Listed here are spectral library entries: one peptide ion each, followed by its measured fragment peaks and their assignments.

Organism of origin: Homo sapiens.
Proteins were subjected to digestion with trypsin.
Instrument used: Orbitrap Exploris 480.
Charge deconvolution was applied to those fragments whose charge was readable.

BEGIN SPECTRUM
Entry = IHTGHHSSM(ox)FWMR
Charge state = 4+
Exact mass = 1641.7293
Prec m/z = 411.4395
# m/z intensity ion
306.160 1.00 y2+
120.081 0.86 F immonium
492.239 0.78 y3+
558.336 0.66
159.092 0.63 W immonium
136.076 0.58
1233.708 0.46
821.392 0.46
235.145 0.46
1117.571 0.46
110.071 0.44 H immonium
839.392 0.44 b8-H2O+
857.398 0.43 b8+
175.119 0.43 y1+
1004.438 0.38 b9+
1366.715 0.36
129.102 0.36
710.334 0.33
1526.800 0.33
639.307 0.32 y4+
1134.559 0.29
251.150 0.29 b2+
389.189 0.29
986.429 0.29 b9-H2O+
380.677 0.23
173.129 0.23
516.283 0.22
147.113 0.20
385.088 0.17
226.711 0.16
166.061 0.15
130.087 0.14
485.257 0.14
439.009 0.14
329.195 0.13
562.266 0.12
376.682 0.12 b7-H2O++
602.368 0.12
387.202 0.11
185.164 0.11
171.076 0.11
524.272 0.11
392.227 0.10
487.300 0.10
263.139 0.10
402.187 0.10
143.118 0.10
171.113 0.10
126.055 0.10
234.124 0.09
562.756 0.09
187.144 0.09
652.338 0.09
143.082 0.09
438.003 0.09
289.132 0.09 y2-NH3+
130.066 0.08
120.091 0.08
308.151 0.08
707.373 0.08
431.197 0.08
577.271 0.07
608.309 0.07
579.280 0.07
END SPECTRUM
Certainty: 98%

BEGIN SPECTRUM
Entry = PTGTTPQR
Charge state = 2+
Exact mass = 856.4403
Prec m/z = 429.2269
# m/z intensity ion
359.028 1.00
659.348 0.65 y6+
760.394 0.61 y7+
341.017 0.37
857.447 0.25 p+
171.113 0.17 a2+
149.045 0.15
173.128 0.14
199.108 0.11 b2+
400.230 0.07 y3+
167.055 0.07
770.378 0.07
532.287 0.07
839.440 0.07
742.380 0.06 y7-H2O+
501.277 0.05 y4+
602.325 0.05 y5+
631.357 0.05
1113.597 0.04
225.042 0.04
175.119 0.03 y1+
383.204 0.03 y3-NH3+
400.162 0.03
641.341 0.03 y6-H2O+
200.140 0.02
716.366 0.02
238.118 0.02 b3-H2O+
228.135 0.02 a3+
726.352 0.02
147.112 0.02
201.124 0.02
513.245 0.02
120.081 0.02
615.323 0.02
342.997 0.02
129.102 0.02
199.181 0.02
363.678 0.02
324.986 0.02
1016.544 0.01
397.256 0.01
411.296 0.01
801.455 0.01
169.134 0.01
256.129 0.01 b3+
642.326 0.01 y6-NH3+
130.087 0.01
459.242 0.01
371.697 0.01 y7-H2O++
181.098 0.01 b2-H2O+
116.071 0.01
440.216 0.01 b5-H2O+
END SPECTRUM
Certainty: 99%

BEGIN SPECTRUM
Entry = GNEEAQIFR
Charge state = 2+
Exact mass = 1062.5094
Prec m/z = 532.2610
# m/z intensity ion
1062.642 1.00
120.081 0.89 F immonium
634.368 0.52 y5+
892.448 0.34 y7+
120.066 0.34
763.409 0.31 y6+
561.274 0.27
1221.733 0.23
173.129 0.22
175.119 0.22 y1+
1393.712 0.21
172.072 0.20 b2+
513.267 0.18
263.106 0.17
247.110 0.17
110.071 0.16
129.102 0.16
143.118 0.16
796.313 0.16
322.185 0.15 y2+
731.387 0.13
147.113 0.13
563.333 0.12 y4+
332.128 0.12
284.088 0.12 b3-NH3+
200.140 0.11
435.271 0.11 y3+
235.107 0.10
660.346 0.10
403.165 0.10
207.114 0.10
155.045 0.09 b2-NH3+
136.075 0.09
127.051 0.08
226.715 0.07
201.122 0.07
267.133 0.07
226.688 0.07
231.097 0.07
385.139 0.07
185.093 0.06
661.336 0.06
825.436 0.06
778.306 0.05
619.369 0.05
301.115 0.05 b3+
564.324 0.05
233.164 0.05
590.328 0.05
131.081 0.05
760.278 0.05
826.424 0.05
130.087 0.05
617.346 0.05 y5-NH3+
240.134 0.04
348.160 0.04
613.339 0.04
386.093 0.04
612.381 0.04
199.182 0.04
219.081 0.04
732.405 0.04
171.113 0.04
190.814 0.04
END SPECTRUM
Certainty: 99%